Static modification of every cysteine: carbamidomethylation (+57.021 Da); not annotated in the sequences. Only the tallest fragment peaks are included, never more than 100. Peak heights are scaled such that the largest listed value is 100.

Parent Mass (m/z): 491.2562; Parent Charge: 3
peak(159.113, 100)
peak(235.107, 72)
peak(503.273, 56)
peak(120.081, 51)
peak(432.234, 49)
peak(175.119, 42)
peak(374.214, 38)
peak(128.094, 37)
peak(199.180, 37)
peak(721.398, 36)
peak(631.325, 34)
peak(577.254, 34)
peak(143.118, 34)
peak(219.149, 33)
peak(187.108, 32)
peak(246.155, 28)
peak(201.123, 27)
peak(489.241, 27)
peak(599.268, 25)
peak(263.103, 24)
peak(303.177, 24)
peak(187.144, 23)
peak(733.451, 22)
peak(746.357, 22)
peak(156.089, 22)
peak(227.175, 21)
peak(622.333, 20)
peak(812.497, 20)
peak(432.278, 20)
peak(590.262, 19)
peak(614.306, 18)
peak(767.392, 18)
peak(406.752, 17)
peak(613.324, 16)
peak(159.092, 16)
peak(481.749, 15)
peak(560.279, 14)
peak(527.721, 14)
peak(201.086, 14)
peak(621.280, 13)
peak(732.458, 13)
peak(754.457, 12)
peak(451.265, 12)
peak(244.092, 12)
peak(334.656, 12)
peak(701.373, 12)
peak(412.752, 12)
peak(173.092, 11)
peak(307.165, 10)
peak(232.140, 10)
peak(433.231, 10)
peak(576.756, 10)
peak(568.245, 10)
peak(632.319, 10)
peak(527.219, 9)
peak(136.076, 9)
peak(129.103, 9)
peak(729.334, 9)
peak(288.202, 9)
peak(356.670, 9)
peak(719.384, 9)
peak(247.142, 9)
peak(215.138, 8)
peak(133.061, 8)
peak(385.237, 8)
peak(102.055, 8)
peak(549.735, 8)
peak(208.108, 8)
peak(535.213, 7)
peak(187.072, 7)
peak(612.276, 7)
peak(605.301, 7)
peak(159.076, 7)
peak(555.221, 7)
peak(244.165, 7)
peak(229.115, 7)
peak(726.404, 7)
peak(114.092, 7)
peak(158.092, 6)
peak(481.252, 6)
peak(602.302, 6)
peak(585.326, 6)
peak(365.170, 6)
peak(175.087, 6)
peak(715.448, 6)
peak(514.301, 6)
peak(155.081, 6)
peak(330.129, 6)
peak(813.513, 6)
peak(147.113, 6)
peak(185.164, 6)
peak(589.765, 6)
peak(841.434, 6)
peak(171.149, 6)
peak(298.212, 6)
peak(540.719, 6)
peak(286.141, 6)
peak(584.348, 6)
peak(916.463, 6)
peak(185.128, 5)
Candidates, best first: {"LLAEEGLDQAWAR": "secure"}
Formula: C65H102N18O21 | Precursor mass error: +0.1 ppm | Explained intensity: 25% | Bonds covered: 10 of 12 | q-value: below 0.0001 | Order not shown by the fragments: none
Peak annotations: 102.06 [immonium E]; 158.09 [y1-17]; 159.09 [immonium W]; 175.12 [y1]; 199.18 [a2]; 208.11 [y3-17^2]; 227.18 [b2]; 246.16 [y2]; 286.14 [internal GLD]; 298.21 [b3]; 330.13 [internal AEE]; 365.17 [y6-17^2]; 432.23 [y3]; 503.27 [y4]; 585.33 [a6]; 613.32 [b6]; 614.31 [y5-17]; 631.33 [y5]; 726.40 [b7]; 729.33 [y6-17]; 746.36 [y6]; 841.43 [b8]; 916.46 [y8]

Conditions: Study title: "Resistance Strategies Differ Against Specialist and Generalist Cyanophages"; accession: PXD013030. Experimental condition: organism: Synechococcus; treatment: uninfected. Digestion of the proteins employed trypsin. Spectra were recorded on Q Exactive using HCD fragmentation.